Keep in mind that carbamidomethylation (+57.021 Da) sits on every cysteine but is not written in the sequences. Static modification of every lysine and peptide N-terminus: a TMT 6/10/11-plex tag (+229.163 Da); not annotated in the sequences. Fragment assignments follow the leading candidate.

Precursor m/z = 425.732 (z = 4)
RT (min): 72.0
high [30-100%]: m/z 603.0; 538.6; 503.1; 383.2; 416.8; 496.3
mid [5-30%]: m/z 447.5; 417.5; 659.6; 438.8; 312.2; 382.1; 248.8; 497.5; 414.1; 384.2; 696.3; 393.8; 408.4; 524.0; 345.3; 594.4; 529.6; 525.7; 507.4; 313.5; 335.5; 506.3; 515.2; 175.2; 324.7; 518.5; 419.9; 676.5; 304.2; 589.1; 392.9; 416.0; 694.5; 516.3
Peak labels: {"b(8) 2+": 603.0, "b(7) 2+": 538.6, "b(6) 2+": 503.1, "y(3)": 383.2, "y(4)": 496.3, "b(9) 2+": 659.6, "b(5) 2+ or y(11) 3+": 438.8, "y(2)": 312.2, "b(4) 2+": 382.1, "y(4) 2+": 248.8, "y(3) 13C": 384.2, "y(6)": 696.3, "b(2)-H2O": 515.2, "y(1)": 175.2, "b(3) 2+": 324.7}
Sequences that fit: {"RFDDLQAEIAHR": "very high"}
Chemical formula: C71[13C]4H119N22[15N]O22; Monoisotopic mass: 1698.9005 Da; Intensity explained: 64%; Residues the ladder does not order: R1-D3, L5-Q6

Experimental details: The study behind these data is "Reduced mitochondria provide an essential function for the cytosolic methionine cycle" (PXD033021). This sample is of Paratrimastix pyriformis origin. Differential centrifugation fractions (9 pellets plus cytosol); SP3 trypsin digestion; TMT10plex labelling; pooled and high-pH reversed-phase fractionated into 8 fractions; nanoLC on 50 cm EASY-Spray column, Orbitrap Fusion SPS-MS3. Recorded for this sample: material: cells; tmt channels: differential centrifugation subcellular fractions (LOPIT). The proteins underwent trypsin digestion. Instrument: Orbitrap Fusion, CID. Expect fragment mass errors of up to 0.5 m/z.